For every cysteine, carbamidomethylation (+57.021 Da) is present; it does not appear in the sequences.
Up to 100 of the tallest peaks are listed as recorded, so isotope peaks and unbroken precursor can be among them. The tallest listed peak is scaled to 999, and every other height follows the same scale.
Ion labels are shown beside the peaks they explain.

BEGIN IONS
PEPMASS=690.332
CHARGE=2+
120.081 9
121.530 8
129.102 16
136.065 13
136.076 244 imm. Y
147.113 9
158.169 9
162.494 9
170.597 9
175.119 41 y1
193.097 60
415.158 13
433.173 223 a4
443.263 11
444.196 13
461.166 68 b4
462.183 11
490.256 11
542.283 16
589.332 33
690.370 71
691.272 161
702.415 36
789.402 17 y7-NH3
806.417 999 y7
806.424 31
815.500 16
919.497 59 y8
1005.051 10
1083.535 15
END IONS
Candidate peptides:
* (pyro)-QEGYIPSNYVAR, probability 90%
Modifications: cyclisation to pyroglutamate on the N-terminus
Calculated monoisotopic mass: 1378.6517 Da
Explained intensity: 74%
Observed mass: 1378.649 Da

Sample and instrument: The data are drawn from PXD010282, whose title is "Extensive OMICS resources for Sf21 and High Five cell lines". Species listed for the study: Spodoptera frugiperda and Trichoplusia ni. Digestion enzyme: trypsin. Where isotope peaks gave a fragment's charge, it was converted to its singly charged m/z.